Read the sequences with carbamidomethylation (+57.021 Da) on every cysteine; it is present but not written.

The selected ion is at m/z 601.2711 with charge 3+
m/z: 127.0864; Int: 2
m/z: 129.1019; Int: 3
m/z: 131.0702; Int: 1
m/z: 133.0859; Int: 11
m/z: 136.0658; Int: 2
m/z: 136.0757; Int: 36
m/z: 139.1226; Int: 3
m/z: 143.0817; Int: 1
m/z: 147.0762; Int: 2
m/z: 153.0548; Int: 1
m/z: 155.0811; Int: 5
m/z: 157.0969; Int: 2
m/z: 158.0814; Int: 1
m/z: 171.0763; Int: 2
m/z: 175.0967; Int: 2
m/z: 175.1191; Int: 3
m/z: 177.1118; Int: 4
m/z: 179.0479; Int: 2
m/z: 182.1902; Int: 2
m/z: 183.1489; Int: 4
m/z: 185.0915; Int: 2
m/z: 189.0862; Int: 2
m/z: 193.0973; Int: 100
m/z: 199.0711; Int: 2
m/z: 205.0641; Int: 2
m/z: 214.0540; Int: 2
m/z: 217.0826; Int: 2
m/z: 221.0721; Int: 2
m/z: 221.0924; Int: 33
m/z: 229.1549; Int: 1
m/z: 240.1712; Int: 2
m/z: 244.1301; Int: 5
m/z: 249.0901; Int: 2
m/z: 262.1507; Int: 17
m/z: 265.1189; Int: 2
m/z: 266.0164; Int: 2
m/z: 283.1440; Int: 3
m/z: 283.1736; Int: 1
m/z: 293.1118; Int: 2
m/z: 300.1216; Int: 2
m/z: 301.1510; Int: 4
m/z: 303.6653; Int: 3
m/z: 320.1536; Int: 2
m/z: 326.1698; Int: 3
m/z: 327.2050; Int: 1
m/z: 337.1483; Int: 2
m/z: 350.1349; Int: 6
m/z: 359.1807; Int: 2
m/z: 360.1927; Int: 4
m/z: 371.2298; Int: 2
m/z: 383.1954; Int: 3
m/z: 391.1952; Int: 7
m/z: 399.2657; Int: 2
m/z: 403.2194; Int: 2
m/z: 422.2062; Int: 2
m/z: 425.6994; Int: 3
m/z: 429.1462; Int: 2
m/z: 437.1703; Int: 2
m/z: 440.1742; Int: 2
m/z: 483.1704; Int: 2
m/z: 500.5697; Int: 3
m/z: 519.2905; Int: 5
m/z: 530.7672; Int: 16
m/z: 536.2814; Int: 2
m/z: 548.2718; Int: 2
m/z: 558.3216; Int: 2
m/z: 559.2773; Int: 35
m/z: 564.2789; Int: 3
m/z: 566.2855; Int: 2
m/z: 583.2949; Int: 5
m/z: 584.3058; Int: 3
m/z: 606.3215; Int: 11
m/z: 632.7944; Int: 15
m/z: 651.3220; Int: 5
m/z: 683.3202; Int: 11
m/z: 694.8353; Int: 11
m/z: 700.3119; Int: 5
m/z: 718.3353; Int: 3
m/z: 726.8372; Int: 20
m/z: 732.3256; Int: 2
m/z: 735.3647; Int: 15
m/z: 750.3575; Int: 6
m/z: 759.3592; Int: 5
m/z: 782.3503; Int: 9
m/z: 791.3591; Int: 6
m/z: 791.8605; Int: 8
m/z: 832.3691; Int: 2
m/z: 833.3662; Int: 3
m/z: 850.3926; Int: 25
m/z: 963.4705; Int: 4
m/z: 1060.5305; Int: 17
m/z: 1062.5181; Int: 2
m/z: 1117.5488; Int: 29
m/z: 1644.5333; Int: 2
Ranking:
1) GYESTM(+15.99)GPIDESKESR	99%
Modifications: oxidation on M6
Backbone bonds with an ion: 14 of 15
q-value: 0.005
Measured neutral mass: 1800.791 Da
Order taken from the database: G1-Y2
Labelled peaks: 127.0864 (int(GP-CO)), 136.0757 (imm Y), 155.0811 (int(GP)), 171.0763 (int(ST-H2O)), 175.1191 (y1), 189.0862 (int(ST)), 193.0973 (a2), 199.0711 (int(ES-H2O)), 205.0641 (int(M(+15.99)G)), 217.0826 (int(ES)), 221.0924 (b2), 249.0901 (int(TM(+15.99))), 262.1507 (y2), 265.1189 (int(YE-CO)), 293.1118 (int(YE)), 303.6653 (y5++), 326.1698 (int(PID)), 350.1349 (b3), 359.1807 (y6-H2O++), 383.1954 (int(GPID)), 391.1952 (y3), 425.6994 (y7++), 437.1703 (b4), 519.2905 (y4), 530.7672 (y9++), 559.2773 (y10++), 606.3215 (y5), 632.7944 (y11++), 651.3220 (y12-CH4SO++), 683.3202 (y12++), 694.8353 (y13-CH4SO++), 718.3353 (y6-NH3), 726.8372 (y13++), 735.3647 (y6), 759.3592 (y14-CH4SO++), 782.3503 (y14-H2O++), 791.3591 (y14++), 791.8605 (y14++ iso1), 833.3662 (y7-NH3), 850.3926 (y7), 963.4705 (y8), 1060.5305 (y9), 1117.5488 (y10)

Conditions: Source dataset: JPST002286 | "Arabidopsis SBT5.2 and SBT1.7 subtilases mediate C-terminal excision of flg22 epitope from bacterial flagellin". The digestion used trypsin. Measured on Q Exactive (HCD).